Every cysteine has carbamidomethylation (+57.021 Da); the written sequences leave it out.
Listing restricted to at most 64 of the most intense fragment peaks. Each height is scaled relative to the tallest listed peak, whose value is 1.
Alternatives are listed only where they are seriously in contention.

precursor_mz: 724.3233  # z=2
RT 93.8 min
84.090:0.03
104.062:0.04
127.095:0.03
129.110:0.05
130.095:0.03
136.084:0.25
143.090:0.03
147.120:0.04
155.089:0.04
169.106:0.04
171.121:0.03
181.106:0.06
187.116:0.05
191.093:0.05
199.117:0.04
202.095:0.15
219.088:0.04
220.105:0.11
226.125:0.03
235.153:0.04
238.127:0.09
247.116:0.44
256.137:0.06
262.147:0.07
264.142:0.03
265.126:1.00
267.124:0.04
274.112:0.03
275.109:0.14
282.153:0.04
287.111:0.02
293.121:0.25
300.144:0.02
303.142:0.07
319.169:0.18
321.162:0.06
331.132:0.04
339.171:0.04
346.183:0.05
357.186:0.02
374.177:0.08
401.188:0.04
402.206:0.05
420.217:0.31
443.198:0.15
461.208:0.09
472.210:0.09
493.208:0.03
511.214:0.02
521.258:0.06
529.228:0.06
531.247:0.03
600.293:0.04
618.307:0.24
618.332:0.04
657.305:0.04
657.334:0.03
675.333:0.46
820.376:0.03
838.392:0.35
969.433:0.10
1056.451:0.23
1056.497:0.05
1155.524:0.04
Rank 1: EYVSMYGPTTGDK (prob. 0.99)
Modified residues: none
Chemical formula: C63H94N14O23S
Mass error: -1.1 ppm
Intensity explained: 32%
Bond coverage: 8 of 12
Taxon: Helicobacter pylori
Peaks accounted for: [(420.217, "y4"), (521.258, "y5"), (618.307, "y6"), (675.333, "y7"), (838.392, "y8"), (969.433, "y9"), (1056.451, "y10"), (1155.524, "y11"), (402.206, "y4-18"), (600.293, "y6-18"), (820.376, "y8-18"), (374.177, "b3-18"), (461.208, "b4-18")]

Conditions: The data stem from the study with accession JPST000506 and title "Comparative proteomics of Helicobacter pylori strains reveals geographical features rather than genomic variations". The sample: organism: Helicobacter pylori. Digestion was done with trypsin.